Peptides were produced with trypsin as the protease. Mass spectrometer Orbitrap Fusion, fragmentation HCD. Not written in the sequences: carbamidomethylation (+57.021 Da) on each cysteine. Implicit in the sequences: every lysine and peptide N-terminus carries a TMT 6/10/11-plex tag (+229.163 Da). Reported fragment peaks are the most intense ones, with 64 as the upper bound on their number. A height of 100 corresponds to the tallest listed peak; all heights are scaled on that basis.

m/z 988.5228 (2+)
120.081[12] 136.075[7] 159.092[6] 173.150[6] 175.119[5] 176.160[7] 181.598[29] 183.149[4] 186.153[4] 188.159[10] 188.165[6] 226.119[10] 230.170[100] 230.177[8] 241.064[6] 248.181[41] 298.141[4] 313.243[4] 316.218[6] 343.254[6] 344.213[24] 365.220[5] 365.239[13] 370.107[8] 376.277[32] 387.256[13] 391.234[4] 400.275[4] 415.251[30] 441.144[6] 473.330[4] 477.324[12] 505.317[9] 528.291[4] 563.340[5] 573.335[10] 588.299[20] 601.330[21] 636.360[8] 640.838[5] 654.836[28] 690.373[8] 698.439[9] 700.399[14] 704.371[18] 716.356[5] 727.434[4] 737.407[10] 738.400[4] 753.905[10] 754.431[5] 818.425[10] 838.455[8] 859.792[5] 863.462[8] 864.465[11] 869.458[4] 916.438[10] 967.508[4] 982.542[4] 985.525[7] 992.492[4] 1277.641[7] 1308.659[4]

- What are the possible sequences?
  NAWVYMLDNYTK
Confidence: near certain, 99%
Not ruled out: none found

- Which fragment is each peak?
  136.08 immonium Y, 159.09 immonium W, 230.17 intact tag, 316.22 a1+, 344.21 b1+, 376.28 y1+, 387.26 a2+, 415.25 b2+, 477.32 y2+, 573.34 a3+, 601.33 b3+, 700.40 b4+, 737.41 y4-NH3+, 754.43 y4+, 863.46 b5+, 869.46 y5+, 982.54 y6+

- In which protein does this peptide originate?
  Methylsterol monooxygenase 1 (Msmo1, O35532), residues 35 to 46.

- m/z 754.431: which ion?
  Peak at m/z 754.431, assigned y4+: the last 4 residues (NYTK), charge 1+.

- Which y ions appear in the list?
  y1, y2, y4, y5 and y6.

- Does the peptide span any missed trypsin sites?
  There are none.